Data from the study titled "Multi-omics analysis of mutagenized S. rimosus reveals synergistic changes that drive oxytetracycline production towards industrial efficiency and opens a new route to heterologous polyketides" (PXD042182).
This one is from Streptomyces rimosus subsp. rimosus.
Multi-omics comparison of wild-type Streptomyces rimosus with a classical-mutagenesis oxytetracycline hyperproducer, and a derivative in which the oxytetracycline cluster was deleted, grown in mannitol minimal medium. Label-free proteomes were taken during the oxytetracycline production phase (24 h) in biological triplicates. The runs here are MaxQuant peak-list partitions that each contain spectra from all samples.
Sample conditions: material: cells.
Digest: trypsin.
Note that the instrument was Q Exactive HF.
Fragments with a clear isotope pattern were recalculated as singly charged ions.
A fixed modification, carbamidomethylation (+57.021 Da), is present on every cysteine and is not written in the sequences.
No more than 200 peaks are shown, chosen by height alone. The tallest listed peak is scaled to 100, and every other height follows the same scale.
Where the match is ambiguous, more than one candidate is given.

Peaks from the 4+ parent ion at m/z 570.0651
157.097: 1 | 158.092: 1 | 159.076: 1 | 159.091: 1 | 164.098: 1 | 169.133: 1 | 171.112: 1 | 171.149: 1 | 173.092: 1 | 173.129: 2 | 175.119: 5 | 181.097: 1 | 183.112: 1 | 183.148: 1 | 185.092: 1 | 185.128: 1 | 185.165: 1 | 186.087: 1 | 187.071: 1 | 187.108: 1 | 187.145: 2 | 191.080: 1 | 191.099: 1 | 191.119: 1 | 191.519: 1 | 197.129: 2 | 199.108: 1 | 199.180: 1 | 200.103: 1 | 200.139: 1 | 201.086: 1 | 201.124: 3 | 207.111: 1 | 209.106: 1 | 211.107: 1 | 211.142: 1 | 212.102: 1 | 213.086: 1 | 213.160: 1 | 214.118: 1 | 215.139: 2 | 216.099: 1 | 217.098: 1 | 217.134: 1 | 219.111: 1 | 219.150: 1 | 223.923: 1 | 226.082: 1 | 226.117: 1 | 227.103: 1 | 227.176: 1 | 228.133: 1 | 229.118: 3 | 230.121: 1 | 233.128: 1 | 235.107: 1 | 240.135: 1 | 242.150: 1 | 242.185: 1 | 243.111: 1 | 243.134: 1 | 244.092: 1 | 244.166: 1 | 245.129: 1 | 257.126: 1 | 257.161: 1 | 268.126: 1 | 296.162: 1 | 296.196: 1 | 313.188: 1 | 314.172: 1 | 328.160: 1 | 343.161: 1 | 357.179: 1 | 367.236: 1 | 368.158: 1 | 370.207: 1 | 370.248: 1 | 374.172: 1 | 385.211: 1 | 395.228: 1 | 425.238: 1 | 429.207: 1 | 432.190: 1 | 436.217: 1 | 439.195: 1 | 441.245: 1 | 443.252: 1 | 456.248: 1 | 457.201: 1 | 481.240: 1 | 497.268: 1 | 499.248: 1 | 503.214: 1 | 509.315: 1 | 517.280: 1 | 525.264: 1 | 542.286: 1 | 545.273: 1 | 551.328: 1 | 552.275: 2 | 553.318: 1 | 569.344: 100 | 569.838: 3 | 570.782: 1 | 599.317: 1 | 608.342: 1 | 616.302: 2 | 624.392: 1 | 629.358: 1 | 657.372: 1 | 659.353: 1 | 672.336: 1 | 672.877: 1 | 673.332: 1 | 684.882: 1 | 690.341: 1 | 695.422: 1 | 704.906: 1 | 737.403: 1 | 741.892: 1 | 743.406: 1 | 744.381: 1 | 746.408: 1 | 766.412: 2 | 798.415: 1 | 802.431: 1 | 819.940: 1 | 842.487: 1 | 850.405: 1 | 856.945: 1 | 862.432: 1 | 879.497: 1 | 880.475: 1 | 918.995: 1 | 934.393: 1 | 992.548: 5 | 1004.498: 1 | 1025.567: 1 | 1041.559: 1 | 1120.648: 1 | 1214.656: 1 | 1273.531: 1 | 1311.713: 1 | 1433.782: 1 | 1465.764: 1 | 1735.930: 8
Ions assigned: y4 = 509.315, y9 = 992.548, y10 = 1120.648, y13^2 = 746.408, y14^2 = 819.940, y15 = 1735.930, b2 = 215.139, b4 = 443.252, y12-H2O^2 = 672.877, y13-H2O^2 = 737.403, b2-H2O = 197.129, b3-H2O = 296.196, b4-H2O = 425.238, a2 = 187.145, int(KPS) = 313.188, int(PFE) = 374.172, int(PFEE) = 503.214, int(PFEEL) = 616.302
Match: LTVEVPFEELKPSLDAAYKK [90%]
Mass error: +0.4 ppm
Matched intensity: 13%
Protein match: Trigger factor (tig, A0ABY3ZBJ6)
Taxon: Streptomyces rimosus
Measured neutral mass: 2276.231 Da
Stretches of unproven order: L1-T2, V3-E4, E8-L10, P12-A16, A17-K20